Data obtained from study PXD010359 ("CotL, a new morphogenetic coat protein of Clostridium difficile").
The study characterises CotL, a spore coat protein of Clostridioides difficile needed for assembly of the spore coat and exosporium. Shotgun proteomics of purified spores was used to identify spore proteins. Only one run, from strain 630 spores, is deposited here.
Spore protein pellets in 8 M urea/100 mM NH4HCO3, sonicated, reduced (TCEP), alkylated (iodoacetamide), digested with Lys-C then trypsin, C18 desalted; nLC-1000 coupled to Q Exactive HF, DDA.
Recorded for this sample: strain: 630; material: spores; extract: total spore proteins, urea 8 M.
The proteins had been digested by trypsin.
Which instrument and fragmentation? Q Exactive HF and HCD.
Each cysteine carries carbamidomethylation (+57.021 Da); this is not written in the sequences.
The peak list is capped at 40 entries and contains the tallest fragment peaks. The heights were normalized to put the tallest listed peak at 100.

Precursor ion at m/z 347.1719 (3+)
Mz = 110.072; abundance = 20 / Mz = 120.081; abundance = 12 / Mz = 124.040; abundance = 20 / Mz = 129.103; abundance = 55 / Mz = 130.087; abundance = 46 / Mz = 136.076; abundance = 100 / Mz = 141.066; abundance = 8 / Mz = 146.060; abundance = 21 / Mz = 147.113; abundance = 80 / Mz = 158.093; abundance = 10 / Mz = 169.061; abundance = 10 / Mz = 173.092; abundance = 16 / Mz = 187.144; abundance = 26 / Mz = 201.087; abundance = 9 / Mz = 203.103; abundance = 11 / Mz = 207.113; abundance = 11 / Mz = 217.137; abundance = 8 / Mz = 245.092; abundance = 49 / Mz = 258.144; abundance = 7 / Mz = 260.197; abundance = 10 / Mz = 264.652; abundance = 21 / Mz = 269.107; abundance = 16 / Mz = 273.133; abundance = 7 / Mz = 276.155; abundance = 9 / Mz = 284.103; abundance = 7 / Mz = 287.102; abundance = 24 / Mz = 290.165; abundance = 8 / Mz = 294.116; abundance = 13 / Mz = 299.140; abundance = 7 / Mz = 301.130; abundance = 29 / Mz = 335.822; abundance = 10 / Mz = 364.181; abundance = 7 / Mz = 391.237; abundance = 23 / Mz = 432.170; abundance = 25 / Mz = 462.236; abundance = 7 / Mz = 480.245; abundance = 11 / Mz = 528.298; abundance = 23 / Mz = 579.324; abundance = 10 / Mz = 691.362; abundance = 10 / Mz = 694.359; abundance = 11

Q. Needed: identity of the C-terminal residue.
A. K = lysine.

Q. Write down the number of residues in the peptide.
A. 8 amino acid residues.

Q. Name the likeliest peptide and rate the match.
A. NAYYHMIK
Probability: 0.99
Close rivals: none found

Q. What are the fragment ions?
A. 136.076 immonium Y; 147.113 y1; 129.103 y1-H2O; 130.087 y1-NH3; 301.130 int. YH; 432.170 int. YHM; 391.237 y3; 528.298 y4; 264.652 y4^2; 110.072 immonium H; 269.107 int. HM; 158.093 a2; 169.061 b2-NH3; 691.362 y5; 260.197 y2; 273.133 int. YH-CO

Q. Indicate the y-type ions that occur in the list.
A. y1, y2, y3, y4 and y5.

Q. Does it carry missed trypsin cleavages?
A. No site was missed.

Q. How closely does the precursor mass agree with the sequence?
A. Calculation gives m/z 347.1725, hence an error of -1.7 ppm.